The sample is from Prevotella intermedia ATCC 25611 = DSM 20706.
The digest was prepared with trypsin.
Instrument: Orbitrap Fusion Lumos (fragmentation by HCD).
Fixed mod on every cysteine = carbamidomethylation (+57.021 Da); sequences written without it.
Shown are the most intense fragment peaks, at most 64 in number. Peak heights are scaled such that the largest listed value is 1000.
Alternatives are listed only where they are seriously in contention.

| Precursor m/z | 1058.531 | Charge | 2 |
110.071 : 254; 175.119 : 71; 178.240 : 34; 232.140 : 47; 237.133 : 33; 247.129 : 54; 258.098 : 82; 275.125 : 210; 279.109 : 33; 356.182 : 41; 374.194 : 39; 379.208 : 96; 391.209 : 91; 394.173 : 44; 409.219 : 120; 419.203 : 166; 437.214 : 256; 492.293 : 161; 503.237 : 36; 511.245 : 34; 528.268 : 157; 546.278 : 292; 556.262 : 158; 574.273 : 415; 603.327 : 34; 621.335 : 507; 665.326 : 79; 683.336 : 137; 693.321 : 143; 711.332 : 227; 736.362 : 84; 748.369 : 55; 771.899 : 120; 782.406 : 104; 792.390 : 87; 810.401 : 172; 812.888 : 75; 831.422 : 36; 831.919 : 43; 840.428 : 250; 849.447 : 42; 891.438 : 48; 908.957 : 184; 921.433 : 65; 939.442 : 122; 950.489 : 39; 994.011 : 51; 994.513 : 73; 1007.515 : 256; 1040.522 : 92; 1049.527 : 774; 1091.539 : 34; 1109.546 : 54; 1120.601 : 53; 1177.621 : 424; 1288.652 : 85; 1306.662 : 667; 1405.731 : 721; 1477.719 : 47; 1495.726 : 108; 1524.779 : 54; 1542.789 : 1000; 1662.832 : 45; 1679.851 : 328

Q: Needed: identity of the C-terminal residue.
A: R, that is, arginine.

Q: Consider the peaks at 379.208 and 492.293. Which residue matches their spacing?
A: The peaks are 113.085 apart, matching leucine or isoleucine (L/I) with residue mass 113.084.

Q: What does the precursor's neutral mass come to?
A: M = (m/z − 1.00728) × 2 = 2115.047 Da.

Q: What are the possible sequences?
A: {"EGIHHHVEGLGTIDEIFGR": "99%"}

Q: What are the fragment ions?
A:
* 175.119 = y1
* 232.140 = y2
* 379.208 = y3
* 492.293 = y4
* 621.335 = y5
* 736.362 = y6
* 849.447 = y7
* 950.489 = y8
* 1007.515 = y9
* 1120.601 = y10
* 1177.621 = y11
* 1306.662 = y12
* 1405.731 = y13
* 1542.789 = y14
* 771.899 = y14^2
* 1679.851 = y15
* 840.428 = y15^2
* 908.957 = y16^2
* 994.011 = y18^2
* 437.214 = b4
* 574.273 = b5
* 711.332 = b6
* 810.401 = b7
* 939.442 = b8
* 1109.546 = b10
* 1495.726 = b14
* 748.369 = b14^2
* 812.888 = b15^2
* 603.327 = y5-H2O
* 1288.652 = y12-H2O
* 1524.779 = y14-H2O
* 1662.832 = y15-NH3
* 831.919 = y15-NH3^2
* 419.203 = b4-H2O
* 556.262 = b5-H2O
* 693.321 = b6-H2O
* 792.390 = b7-H2O
* 921.433 = b8-H2O
* 1091.539 = b10-H2O
* 546.278 = b10-H2O^2
* 1477.719 = b14-H2O
* 409.219 = a4
* 683.336 = a6
* 782.406 = a7
* 1049.527 = parent-H2O^2
* 237.133 = int HV
* 247.129 = int HH-CO
* 275.125 = int HH
* 374.194 = int HHV
* 503.237 = int HHVE
* 110.071 = immonium H
* 994.513 = y18^2 isotope

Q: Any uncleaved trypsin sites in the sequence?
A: The peptide contains none.

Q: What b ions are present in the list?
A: b4, b5, b6, b7, b8, b10, b14 and b15.

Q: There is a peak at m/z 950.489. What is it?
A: At m/z 950.489 the ion is y8, which denotes the last 8 residues (TIDEIFGR), charge 1+.